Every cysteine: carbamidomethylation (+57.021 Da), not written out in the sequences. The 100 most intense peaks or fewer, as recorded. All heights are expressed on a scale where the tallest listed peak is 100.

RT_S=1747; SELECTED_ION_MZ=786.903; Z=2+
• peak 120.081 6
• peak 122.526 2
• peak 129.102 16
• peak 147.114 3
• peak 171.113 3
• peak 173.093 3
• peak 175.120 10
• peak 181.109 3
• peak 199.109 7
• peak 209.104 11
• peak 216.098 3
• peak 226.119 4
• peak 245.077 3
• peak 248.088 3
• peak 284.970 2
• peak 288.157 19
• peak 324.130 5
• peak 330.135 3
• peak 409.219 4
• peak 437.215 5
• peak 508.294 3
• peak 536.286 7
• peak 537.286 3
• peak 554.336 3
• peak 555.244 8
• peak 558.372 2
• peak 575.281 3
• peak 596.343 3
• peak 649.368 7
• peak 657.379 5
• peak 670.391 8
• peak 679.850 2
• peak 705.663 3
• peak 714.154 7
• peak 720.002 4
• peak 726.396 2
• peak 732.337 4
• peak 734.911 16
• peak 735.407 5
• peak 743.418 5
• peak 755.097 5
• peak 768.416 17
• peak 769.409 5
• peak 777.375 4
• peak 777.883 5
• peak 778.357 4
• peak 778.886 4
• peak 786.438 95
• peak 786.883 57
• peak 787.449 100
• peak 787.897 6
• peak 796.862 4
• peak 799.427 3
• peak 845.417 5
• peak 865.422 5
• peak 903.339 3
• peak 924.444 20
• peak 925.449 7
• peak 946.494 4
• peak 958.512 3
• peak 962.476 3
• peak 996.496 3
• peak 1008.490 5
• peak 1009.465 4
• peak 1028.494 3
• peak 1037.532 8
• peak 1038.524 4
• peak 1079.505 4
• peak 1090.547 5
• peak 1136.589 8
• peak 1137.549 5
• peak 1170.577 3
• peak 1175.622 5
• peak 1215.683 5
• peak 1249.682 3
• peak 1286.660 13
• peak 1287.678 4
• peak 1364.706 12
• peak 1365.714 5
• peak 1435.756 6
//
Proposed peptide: HADIVLPATTSYER (prob. 0.99)
Mods: none | Matched intensity: 18% | Bonds covered: 7 of 13 | Measured neutral mass: 1571.791 Da | Stretches of unproven order: P7-E13
Interpreted peaks:
175.120	y(1)
181.109	a(2)
209.104	b(2)
324.130	b(3)
409.219	a(4)
437.215	b(4)
536.286	b(5)
537.286	b(5) M+1
649.368	b(6)
924.444	y(8)
925.449	y(8) M+1
1037.532	y(9)
1136.589	y(10)
1249.682	y(11)
1364.706	y(12)
1365.714	y(12) M+1
1435.756	y(13)

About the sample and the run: Cleavage enzyme: trypsin. Setup: LTQ Orbitrap Elite, HCD.